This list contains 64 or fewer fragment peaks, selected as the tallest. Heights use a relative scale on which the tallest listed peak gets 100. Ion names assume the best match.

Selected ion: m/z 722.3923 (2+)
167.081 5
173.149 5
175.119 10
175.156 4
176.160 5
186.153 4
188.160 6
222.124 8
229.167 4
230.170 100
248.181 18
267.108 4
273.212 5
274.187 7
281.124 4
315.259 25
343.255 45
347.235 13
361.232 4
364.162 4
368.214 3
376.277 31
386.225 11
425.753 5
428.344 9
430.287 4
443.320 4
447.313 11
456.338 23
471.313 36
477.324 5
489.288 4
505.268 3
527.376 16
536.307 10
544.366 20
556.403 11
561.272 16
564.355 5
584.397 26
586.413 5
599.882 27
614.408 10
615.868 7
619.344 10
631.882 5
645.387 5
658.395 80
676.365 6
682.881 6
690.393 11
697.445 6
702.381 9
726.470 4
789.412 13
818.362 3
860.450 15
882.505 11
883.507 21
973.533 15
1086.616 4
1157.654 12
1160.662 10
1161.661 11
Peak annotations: 376.277 y1 +K[TMT6plex]; 536.307 y2 +C[Carbamidomethyl]; 343.255 b1 +[TMT6plex]-L; 456.338 b2 +L; 527.376 b3 +A; 614.408 b4 +S; 619.344 y3-CH4SO; 697.445 b5-CH4SO; 315.259 a1; 428.344 a2; 586.413 a4; 690.393 precursor-CH4SO^2+; 230.170 intact tag
Suggested sequence: [TMT6plex]-LLASM[Oxidation]M[Oxidation]C[Carbamidomethyl]K[TMT6plex]
ID confidence: 99%
Alternatives: none found
Mods: a TMT 6/10/11-plex tag on the N-terminus, oxidation on M5, oxidation on M6, carbamidomethylation on C7 and a TMT 6/10/11-plex tag on K8
Molecular formula: C55[13C]8H112N12[15N]2O17S3
Mass error: -0.0 ppm
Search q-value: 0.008
Protein's organism: Rattus norvegicus
Neutral mass: 1442.770 Da
Order not fixed by the main ion series: none

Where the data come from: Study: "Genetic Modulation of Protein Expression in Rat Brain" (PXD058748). The origin of the sample is Rattus norvegicus. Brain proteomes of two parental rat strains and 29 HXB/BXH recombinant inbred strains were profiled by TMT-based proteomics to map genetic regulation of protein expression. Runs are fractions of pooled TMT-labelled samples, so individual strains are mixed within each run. Experimental condition: material: whole brain. Cleaved with trypsin. Mass spectrometer: Orbitrap Fusion. Fragmentation method: HCD.